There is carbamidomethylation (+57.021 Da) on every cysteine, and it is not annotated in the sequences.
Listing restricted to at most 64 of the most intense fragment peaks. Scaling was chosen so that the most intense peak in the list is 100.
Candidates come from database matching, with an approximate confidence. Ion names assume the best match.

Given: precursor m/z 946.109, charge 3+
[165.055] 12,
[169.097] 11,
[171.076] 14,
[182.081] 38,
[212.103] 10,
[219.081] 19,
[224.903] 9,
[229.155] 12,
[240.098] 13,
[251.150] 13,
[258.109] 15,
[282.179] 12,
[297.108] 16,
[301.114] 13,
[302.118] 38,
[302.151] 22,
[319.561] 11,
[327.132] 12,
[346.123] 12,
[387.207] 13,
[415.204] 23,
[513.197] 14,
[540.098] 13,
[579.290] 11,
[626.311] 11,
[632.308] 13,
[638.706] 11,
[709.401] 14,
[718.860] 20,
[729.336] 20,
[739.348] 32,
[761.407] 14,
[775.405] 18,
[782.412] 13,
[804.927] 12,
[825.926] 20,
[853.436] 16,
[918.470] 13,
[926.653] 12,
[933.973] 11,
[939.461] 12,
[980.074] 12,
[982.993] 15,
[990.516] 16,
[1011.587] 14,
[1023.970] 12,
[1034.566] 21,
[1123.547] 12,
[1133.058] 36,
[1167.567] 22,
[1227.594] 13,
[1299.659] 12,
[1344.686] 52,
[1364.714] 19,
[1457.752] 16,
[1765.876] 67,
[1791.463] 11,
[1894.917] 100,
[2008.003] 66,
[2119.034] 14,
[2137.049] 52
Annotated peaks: 182.081 is y1 | 297.108 is y2 | 301.114 is b3 | 1299.659 is b11 | 718.860 is b12 2+ | 775.405 is b13 2+ | 825.926 is b14 2+ | 1765.876 is b15 | 1894.917 is b16 | 2008.003 is b17 | 2137.049 is b18 | 1133.058 is b19 2+ | 513.197 is b5-H2O | 2119.034 is b18-H2O | 1167.567 is b20-H2O 2+ | 240.098 is int EQ-H2O | 251.150 is int HI | 258.109 is int EQ | 346.123 is int TDE
Putative peptide: GDQTEIEKRIEHITDEIEQSTSDY - confident
Modified residues: none; Formula: C118H186N32O49; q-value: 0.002; Peptide ends: one end was not made by the enzyme

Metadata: Species sampled: Caenorhabditis elegans. Experimental condition: strain: syp-4::ha(ie29); gfp::cosa-1(meIs8); genotype: HA-tagged SYP-4, GFP-tagged COSA-1; material: meiotic nuclei from germline; time: young adult (48 hours after L1); medium: peptone-enriched nematode growth medium with E. coli OP50; treatment: bait: anti-HA antibody (SYP-4::HA); extract: anti-HA immunoprecipitation, in-gel digestion. Proteolysis: chymotrypsin.